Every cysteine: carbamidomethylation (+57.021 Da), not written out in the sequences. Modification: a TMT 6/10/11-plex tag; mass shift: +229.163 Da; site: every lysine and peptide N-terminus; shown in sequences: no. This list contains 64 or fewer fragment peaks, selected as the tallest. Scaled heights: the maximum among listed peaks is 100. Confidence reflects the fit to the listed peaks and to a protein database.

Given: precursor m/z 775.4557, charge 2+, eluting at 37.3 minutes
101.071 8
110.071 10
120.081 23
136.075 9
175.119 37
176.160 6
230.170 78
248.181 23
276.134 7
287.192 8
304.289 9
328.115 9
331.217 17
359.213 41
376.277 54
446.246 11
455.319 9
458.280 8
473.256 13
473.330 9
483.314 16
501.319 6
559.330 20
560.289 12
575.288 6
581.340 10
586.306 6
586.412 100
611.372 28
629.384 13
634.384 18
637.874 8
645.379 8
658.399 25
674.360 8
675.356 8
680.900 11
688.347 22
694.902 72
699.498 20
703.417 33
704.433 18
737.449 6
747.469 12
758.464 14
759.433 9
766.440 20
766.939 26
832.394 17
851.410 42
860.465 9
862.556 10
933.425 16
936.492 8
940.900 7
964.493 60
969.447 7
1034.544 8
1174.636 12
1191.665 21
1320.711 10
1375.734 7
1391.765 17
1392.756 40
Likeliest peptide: ENSQYLPIK
Chance of being right: 99%
Modifications: only the fixed ones | Formula: C65[13C]8H118N14[15N]2O20 | Monoisotopic mass: 1548.8917 Da | Precursor mass error: +3.3 ppm | Intensity explained: 43% | Backbone bonds with an ion: 7 of 8 | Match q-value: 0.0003 | Observed mass: 1548.897 Da | Order not shown by the fragments: P7-I8
Assignments: 101.071 imm Q, 136.075 imm Y, 230.170 intact tag, 331.217 a1, 359.213 b1, 376.277 y1, 473.256 b2, 560.289 b3, 586.412 y3, 688.347 b4, 699.498 y4, 766.939 prec-NH3++, 851.410 b5, 862.556 y5, 964.493 b6, 1174.636 b8

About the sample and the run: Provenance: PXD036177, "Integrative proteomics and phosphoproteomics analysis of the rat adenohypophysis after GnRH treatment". Sample organism: Rattus norvegicus. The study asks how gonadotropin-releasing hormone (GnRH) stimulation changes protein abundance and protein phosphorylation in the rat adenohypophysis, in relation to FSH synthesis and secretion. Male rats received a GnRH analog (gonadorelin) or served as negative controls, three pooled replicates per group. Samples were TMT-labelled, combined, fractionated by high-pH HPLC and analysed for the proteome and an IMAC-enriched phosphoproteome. Sample conditions: material: adenohypophysis; multiplexed conditions: negative control and GnRH (gonadorelin) treated. Enzymatic digestion was performed using trypsin. Instrument used: Q Exactive HF. Fragmentation used: HCD.